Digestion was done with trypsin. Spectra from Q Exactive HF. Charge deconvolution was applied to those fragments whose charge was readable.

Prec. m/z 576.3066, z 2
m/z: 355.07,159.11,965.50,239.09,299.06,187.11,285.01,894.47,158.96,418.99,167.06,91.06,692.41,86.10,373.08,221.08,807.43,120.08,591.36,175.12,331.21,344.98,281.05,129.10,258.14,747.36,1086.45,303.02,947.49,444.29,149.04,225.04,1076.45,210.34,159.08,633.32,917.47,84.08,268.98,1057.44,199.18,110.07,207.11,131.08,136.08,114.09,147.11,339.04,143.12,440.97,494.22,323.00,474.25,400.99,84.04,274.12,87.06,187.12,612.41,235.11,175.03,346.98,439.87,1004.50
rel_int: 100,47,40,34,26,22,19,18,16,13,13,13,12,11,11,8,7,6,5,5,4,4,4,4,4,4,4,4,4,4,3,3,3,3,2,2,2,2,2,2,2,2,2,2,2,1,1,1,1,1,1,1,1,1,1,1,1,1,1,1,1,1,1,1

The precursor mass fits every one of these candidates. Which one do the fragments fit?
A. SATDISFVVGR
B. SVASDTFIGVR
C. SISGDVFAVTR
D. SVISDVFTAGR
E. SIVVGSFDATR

It is B, SVASDTFIGVR.

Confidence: 0.99
Annotated peaks: 159.11 is a2+, 965.50 is y9+, 187.11 is b2+, 894.47 is y8+, 692.41 is y6+, 86.10 is immonium L/I, 807.43 is y7+, 120.08 is immonium F, 591.36 is y5+, 175.12 is y1+, 331.21 is y3+, 258.14 is b3+, 947.49 is y9-H2O+, 444.29 is y4+, 474.25 is y9-H2O++